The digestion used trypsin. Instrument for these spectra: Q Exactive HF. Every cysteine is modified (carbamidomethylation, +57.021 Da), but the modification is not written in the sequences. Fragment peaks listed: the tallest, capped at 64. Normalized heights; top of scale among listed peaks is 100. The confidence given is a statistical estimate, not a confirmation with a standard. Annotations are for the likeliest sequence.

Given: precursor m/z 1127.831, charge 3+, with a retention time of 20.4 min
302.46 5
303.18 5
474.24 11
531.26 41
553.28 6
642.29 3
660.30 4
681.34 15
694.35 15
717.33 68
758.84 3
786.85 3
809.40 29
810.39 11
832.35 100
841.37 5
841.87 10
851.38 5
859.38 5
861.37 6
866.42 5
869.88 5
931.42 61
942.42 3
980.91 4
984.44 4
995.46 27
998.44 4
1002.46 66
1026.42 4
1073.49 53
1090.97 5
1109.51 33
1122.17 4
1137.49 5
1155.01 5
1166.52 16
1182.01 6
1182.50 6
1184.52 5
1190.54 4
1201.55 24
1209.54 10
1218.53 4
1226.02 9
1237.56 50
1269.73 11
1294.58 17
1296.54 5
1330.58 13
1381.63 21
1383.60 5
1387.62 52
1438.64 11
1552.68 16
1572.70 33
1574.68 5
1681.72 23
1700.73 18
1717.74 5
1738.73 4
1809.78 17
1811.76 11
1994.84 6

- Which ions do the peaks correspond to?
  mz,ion
303.18,y2 +QR
474.24,y4 +GN
531.26,y5 +G
660.30,y6 +E
717.33,y7 +G
832.35,y8 +D
931.42,y9 +V
1002.46,y10 +A
1073.49,y11 +A
1201.55,y12 +Q
1330.58,y13 +E
1387.62,y14 +G
1572.70,y16 +GQ
786.85,y16^2
553.28,b6
681.34,b7 +Q
809.40,b8 +Q
866.42,b9 +G
995.46,b10 +E
1109.51,b11 +N
1166.52,b12 +G
1237.56,b13 +A
1294.58,b14 +G
1381.63,b15 +S
1438.64,b16 +G
1552.68,b17 +N
1681.72,b18 +E
841.37,b18^2
1738.73,b19 +G
869.88,b19^2
1809.78,b20 +A
1994.84,b22 +GQ
1090.97,b24^2 +GE
1155.01,b25^2 +Q
1226.02,b27^2 +AA
642.29,y6-H2O
984.44,y10-H2O
1184.52,y12-NH3
841.87,y18-H2O^2
861.37,b19-NH3^2

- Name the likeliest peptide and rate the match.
  RGPGGQQQGENGAGSGNEGAGQGEQAAVDGEGGNQR
ID confidence: 0.99